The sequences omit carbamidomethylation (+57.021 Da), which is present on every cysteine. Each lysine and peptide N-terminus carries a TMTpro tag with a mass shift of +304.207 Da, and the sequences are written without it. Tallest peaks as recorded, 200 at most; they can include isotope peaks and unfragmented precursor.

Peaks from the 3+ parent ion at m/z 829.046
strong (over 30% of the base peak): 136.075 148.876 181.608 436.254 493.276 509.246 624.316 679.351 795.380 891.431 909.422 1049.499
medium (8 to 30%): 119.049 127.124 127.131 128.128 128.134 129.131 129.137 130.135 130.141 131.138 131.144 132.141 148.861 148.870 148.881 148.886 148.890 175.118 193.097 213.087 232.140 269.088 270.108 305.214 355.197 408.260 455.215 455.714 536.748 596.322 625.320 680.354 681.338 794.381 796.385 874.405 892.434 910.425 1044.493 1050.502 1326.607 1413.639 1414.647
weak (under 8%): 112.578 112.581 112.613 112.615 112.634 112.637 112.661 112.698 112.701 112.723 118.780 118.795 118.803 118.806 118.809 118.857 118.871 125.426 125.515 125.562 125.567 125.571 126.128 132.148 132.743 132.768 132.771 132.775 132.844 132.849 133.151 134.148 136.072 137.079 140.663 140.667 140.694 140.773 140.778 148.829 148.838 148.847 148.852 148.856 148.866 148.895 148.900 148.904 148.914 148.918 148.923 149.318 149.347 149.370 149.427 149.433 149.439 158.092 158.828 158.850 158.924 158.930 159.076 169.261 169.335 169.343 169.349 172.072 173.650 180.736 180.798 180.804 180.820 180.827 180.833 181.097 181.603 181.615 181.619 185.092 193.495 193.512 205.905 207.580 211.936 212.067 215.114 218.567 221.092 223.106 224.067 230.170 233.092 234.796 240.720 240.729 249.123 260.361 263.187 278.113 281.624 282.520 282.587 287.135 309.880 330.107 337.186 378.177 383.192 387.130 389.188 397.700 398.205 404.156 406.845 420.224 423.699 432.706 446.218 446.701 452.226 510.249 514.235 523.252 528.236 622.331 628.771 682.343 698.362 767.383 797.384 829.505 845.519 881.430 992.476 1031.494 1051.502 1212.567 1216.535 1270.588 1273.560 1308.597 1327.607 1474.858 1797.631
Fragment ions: 126.13 = reporter | 127.12 = reporter | 127.13 = reporter | 128.13 = reporter | 128.13 = reporter | 129.13 = reporter | 129.14 = reporter | 130.14 = reporter | 130.14 = reporter | 131.14 = reporter | 131.14 = reporter | 132.14 = reporter | 132.15 = reporter | 133.15 = reporter | 134.15 = reporter | 136.08 = imm Y | 137.08 = imm Y iso1 | 158.09 = y1-NH3 | 159.08 = int(GT) | 172.07 = int(GN) | 175.12 = y1 | 185.09 = int(PD-CO) | 193.10 = int(GY-CO) | 213.09 = int(PD) | 215.11 = y2-NH3 | 221.09 = int(GY) | 232.14 = y2 | 270.11 = int(PDG) | 278.11 = int(NY) | 305.21 = tag ion | 378.18 = y3-NH3 | 383.19 = int(PDGL) | 408.26 = a1 | 436.25 = b1 | 446.22 = y9++ | 452.23 = y4 | 493.28 = b2 | 509.25 = y5 | 510.25 = y5 iso1 | 596.32 = a3 | 622.33 = y6 | 624.32 = b3 | 625.32 = b3 iso1 | 679.35 = y7 | 680.35 = y7 iso1 | 681.34 = b4 | 682.34 = b4 iso1 | 767.38 = a5 | 794.38 = y8 | 795.38 = b5 | 796.39 = b5 iso1 | 797.38 = b5 iso2 | 874.41 = y9-NH3 | 881.43 = a6 | 891.43 = y9 | 892.43 = y9 iso1 | 909.42 = b6 | 910.43 = b6 iso1 | 992.48 = y10 | 1031.49 = y11-H2O | 1049.50 = y11 | 1050.50 = y11 iso1 | 1051.50 = y11 iso2 | 1212.57 = y12 | 1216.54 = b9 | 1273.56 = b10 | 1308.60 = y14-H2O | 1326.61 = y14 | 1327.61 = y14 iso1 | 1413.64 = y15 | 1414.65 = y15 iso1
Candidates, best first:
1) MGMGNNYSGGYGTPDGLGGYGR (99%)
Modified residues: only the fixed ones; Molecular formula: C99[13C]7H158N28[15N]2O35S2; Explained intensity: 62%; Cleavages seen: 20 of 21; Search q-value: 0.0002; Taxon: Homo sapiens; Neutral mass: 2484.116 Da; Order not fixed by the main ion series: G19-Y20

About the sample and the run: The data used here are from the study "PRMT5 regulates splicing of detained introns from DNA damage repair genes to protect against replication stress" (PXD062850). organism=Homo sapiens. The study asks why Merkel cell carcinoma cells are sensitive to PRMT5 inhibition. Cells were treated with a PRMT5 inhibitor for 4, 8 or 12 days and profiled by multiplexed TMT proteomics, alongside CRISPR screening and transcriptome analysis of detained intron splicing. The peptides result from digestion with trypsin. For these measurements the instrument was Orbitrap Eclipse and fragmentation was done by HCD.